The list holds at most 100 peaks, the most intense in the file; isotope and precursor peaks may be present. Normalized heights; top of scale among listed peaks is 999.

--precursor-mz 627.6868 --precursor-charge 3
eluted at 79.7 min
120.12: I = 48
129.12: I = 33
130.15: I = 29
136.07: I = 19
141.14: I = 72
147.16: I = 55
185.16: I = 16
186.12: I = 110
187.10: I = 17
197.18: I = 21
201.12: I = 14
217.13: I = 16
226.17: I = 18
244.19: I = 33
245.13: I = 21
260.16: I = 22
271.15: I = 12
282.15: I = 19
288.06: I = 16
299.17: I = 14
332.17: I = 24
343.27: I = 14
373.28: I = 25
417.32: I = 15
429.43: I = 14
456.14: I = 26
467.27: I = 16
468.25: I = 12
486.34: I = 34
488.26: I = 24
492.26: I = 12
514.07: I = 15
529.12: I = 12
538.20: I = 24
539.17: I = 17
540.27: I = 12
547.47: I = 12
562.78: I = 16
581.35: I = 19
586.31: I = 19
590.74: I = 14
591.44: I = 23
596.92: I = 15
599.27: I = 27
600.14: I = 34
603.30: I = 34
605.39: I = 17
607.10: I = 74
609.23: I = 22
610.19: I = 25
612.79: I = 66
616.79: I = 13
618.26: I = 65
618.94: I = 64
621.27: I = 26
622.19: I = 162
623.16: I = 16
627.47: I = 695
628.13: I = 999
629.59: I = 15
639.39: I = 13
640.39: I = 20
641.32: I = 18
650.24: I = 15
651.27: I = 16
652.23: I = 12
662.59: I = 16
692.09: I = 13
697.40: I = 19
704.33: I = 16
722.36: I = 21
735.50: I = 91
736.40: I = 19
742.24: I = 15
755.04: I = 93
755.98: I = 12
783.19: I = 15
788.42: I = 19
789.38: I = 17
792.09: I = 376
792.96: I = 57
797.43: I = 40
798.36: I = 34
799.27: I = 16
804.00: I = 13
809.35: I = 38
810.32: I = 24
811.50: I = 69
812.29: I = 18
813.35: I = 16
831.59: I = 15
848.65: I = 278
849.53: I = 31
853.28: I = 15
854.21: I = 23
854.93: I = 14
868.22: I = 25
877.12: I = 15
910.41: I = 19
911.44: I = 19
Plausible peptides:
1. K[+57.0215]LLSSDRNPPIDDLIK - moderate, 75%
2. [+57.0215]-KLLSSDRNPPIDDLIK - very low, 10%
The fragments leave the site open.
Neutral mass: 1880.039 Da
Assignments (top candidate): 792.09 [y14^2]; 848.65 [y15^2]; 755.04 [b13^2]; 735.50 [y13^2]; 811.50 [b14^2]; 147.16 [y1]; 603.30 [y5]; 486.34 [b8^2]; 129.12 [y1-18]; 373.28 [y3]; 488.26 [y4]; 260.16 [y2]; 299.17 [b2]

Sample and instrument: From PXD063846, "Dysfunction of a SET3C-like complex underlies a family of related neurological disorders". The sample originates from Mus musculus. The sample: material: cells; treatment: bait: wild-type EGFP-ANKRD11. The peptides result from digestion with trypsin. These are HCD spectra. Low-resolution MS/MS; allow 0.5 m/z on fragment masses.